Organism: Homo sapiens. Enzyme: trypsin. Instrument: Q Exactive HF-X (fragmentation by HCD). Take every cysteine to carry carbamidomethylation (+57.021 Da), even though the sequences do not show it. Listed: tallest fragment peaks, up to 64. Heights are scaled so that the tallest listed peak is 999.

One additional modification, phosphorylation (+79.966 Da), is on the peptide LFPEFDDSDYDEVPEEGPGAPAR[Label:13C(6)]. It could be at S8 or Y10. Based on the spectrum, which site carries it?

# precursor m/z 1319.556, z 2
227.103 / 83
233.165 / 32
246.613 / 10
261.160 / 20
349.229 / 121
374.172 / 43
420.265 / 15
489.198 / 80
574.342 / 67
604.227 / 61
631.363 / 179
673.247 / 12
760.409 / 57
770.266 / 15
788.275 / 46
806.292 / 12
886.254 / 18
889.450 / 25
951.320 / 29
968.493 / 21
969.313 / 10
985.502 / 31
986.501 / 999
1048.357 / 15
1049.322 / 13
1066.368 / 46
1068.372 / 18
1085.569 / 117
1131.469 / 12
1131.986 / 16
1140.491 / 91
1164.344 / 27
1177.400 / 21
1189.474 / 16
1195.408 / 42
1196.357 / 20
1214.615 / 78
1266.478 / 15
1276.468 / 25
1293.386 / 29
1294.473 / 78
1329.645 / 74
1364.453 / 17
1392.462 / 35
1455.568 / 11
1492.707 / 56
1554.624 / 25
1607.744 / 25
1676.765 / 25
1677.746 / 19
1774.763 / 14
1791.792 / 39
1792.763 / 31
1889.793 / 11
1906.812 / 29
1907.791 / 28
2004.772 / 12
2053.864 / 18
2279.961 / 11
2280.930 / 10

LFPEFDDS[Phospho]DYDEVPEEGPGAPAR[Label:13C(6)], modified at S8. S8, not Y10, is consistent with y14 at 1492.707 and y15 at 1607.744.

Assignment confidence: 0.99
Peak identities: 227.10 = internal-PE, 233.17 = a2, 261.16 = b2, 349.23 = y3, 374.17 = internal-FPE, 420.27 = y4, 489.20 = internal-PEFD, 574.34 = y6, 604.23 = internal-PEFDD, 631.36 = y7, 760.41 = y8, 889.45 = y9, 968.49 = y10-H2O, 986.50 = y10, 1085.57 = y11, 1140.49 = y21-H3PO4(2+), 1189.47 = y21(2+), 1214.62 = y12, 1329.65 = y13, 1455.57 = b12-H3PO4, 1492.71 = y14, 1554.62 = b13-H3PO4, 1607.74 = y15, 1676.77 = y16-H3PO4, 1791.79 = y17-H3PO4, 1906.81 = y18-H3PO4, 2004.77 = y18, 2053.86 = y19-H3PO4, 2279.96 = y21-H3PO4